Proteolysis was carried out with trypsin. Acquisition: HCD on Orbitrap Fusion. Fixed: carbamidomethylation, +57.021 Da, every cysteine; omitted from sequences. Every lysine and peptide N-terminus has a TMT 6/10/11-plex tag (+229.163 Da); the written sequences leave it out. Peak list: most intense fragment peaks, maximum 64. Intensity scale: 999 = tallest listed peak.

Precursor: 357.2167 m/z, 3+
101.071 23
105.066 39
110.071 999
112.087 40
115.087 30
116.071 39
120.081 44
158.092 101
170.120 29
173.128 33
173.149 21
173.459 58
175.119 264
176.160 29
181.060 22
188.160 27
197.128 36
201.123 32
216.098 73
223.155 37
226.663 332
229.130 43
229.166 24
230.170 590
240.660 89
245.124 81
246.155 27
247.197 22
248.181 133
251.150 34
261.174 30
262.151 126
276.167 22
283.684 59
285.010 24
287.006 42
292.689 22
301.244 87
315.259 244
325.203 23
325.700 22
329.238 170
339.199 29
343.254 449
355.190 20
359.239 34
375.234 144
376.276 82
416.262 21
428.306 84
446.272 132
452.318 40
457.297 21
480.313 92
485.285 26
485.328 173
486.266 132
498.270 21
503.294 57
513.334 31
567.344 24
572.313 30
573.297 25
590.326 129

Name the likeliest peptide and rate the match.
LHSQLSR
Match confidence: 99%

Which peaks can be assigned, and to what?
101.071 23 imm(Q)
105.066 39 ?
110.071 999 imm(H)
112.087 40 imm(R-NH3)
115.087 30 ?
116.071 39 ?
120.081 44 ?
158.092 101 y1-NH3
170.120 29 ?
173.128 33 int. LS-CO
173.149 21 ?
173.459 58 ?
175.119 264 y1
176.160 29 ?
181.060 22 ?
188.160 27 ?
197.128 36 ?
201.123 32 int. LS
216.098 73 int. SQ
223.155 37 ?
226.663 332 ?
229.130 43 ?
229.166 24 ?
230.170 590 tag ion
240.660 89 b2++
245.124 81 y2-NH3
246.155 27 ?
247.197 22 ?
248.181 133 ?
251.150 34 ?
261.174 30 ?
262.151 126 y2
276.167 22 ?
283.684 59 ?
285.010 24 ?
287.006 42 ?
292.689 22 ?
301.244 87 ?
315.259 244 a1
325.203 23 ?
325.700 22 ?
329.238 170 ?
339.199 29 b4-H2O++
343.254 449 b1
355.190 20 y6-H2O++
359.239 34 ?
375.234 144 y3
376.276 82 ?
416.262 21 ?
428.306 84 ?
446.272 132 ?
452.318 40 a2
457.297 21 ?
480.313 92 b2
485.285 26 y4-H2O
485.328 173 ?
486.266 132 y4-NH3
498.270 21 ?
503.294 57 y4
513.334 31 ?
567.344 24 b3
572.313 30 y5-H2O
573.297 25 y5-NH3
590.326 129 y5

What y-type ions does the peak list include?
y1, y2, y3, y4 and y5.

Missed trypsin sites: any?
None.